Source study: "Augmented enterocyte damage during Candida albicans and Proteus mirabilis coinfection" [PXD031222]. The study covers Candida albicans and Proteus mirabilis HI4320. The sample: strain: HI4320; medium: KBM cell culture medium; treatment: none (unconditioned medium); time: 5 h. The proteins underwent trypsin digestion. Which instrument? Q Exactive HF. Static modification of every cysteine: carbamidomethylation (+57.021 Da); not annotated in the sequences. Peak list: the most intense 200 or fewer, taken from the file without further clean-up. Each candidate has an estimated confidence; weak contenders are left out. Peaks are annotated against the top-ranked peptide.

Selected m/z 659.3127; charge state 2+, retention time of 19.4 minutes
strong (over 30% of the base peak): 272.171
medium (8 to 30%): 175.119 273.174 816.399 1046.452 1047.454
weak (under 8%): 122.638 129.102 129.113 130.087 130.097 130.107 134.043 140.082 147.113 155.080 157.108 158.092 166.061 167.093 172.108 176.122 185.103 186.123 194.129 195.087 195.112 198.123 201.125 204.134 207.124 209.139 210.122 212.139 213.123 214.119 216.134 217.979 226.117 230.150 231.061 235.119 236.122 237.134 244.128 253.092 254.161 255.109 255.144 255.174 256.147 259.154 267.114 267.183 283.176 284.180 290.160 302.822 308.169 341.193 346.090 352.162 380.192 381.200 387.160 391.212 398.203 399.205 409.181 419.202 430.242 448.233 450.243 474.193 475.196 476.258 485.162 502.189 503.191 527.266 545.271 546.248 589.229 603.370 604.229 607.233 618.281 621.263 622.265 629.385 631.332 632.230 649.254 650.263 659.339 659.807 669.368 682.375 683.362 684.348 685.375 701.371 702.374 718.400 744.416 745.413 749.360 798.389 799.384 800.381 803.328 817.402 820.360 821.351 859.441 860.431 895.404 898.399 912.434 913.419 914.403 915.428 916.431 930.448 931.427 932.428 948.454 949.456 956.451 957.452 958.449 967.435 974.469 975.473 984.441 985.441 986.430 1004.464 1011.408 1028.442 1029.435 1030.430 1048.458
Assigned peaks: [(272.17, "y2"), (1046.45, "b9"), (175.12, "y1"), (1047.45, "b9 M+1"), (273.17, "y2 M+1"), (255.14, "y2-NH3"), (502.19, "b4"), (931.43, "b8"), (254.16, "y2-H2O"), (398.20, "internal PGKD"), (1029.44, "b9-NH3"), (1028.44, "b9-H2O"), (158.09, "y1-NH3"), (283.18, "internal PGK"), (485.16, "b4-NH3"), (649.25, "b5"), (932.43, "b8 M+1"), (621.26, "a5"), (157.11, "y1-H2O"), (503.19, "b4 M+1"), (176.12, "y1 M+1"), (186.12, "internal GK"), (1030.43, "b9-NH3 M+1"), (913.42, "b8-H2O"), (914.40, "b8-NH3"), (256.15, "y2-NH3 M+1"), (474.19, "a4"), (669.37, "y6"), (231.06, "b2"), (650.26, "b5 M+1"), (216.13, "internal KD-CO"), (632.23, "b5-NH3"), (419.20, "internal DRF"), (803.33, "b7"), (399.21, "internal PGKD M+1"), (430.24, "internal FPGK"), (622.27, "a5 M+1"), (346.09, "b3"), (284.18, "internal PGK M+1"), (1048.46, "b9 M+2"), (129.11, "imm R"), (387.16, "internal DDR"), (244.13, "internal KD"), (475.20, "a4 M+1"), (155.08, "internal PG")]
Shortlist:
1. DDDRFPGKDPR, probability 0.99
Modifications: none
Calculated mass: 1316.6109 Da
Mass error: -0.1 ppm
Explained intensity: 73%
Stretches of unproven order: P6-G7